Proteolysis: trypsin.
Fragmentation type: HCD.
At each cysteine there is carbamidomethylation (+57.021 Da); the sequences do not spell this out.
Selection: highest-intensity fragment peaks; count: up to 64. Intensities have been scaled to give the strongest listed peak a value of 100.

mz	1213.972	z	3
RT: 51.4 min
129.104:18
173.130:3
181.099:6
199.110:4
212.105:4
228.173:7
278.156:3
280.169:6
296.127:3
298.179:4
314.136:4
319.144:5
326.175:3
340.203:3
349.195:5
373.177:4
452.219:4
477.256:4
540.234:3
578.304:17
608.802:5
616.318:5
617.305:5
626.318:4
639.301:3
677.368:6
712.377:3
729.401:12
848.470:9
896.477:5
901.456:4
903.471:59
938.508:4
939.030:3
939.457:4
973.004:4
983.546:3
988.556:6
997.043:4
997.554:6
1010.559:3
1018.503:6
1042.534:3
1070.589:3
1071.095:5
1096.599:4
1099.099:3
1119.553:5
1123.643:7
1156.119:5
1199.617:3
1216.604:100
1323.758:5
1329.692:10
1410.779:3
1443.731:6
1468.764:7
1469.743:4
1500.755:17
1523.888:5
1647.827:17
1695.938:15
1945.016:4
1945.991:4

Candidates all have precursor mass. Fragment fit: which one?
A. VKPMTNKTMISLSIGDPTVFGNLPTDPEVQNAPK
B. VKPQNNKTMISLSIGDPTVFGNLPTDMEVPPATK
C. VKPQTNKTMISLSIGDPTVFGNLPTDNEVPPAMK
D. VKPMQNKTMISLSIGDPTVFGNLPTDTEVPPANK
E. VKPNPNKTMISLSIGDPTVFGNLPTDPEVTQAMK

(E)
b and y ions matched: 1 for A, 2 for B, 3 for C, 2 for D and 25 for E.

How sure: 0.99
Labelled peaks:
- y1-H2O, 129.10
- PT-H2O internal, 181.10
- PT internal, 199.11
- PN internal, 212.11
- b2, 228.17
- y2, 278.16
- PTV-H2O internal, 280.17
- DPT-H2O internal, 296.13
- PTV internal, 298.18
- DPT internal, 314.14
- FGN internal, 319.14
- PEV internal, 326.18
- KPN internal, 340.20
- y3, 349.20
- SIGD internal, 373.18
- y4, 477.26
- PTDPE internal, 540.23
- y5, 578.30
- y11²⁺, 608.80
- PTVFGN internal, 616.32
- PEVTQA internal, 626.32
- y6, 677.37
- b16²⁺, 848.47
- y8, 903.47
- b18-H2O²⁺, 938.51
- y18²⁺, 973.00
- b9, 1010.56
- y9, 1018.50
- b20²⁺, 1070.59
- b20²⁺ M+1, 1071.10
- b21²⁺, 1099.10
- y10, 1119.55
- b10, 1123.64
- b22²⁺, 1156.12
- y11, 1216.60
- b12, 1323.76
- y12, 1329.69
- y13, 1443.73
- y14, 1500.76
- b14, 1523.89
- y15, 1647.83
- b16, 1695.94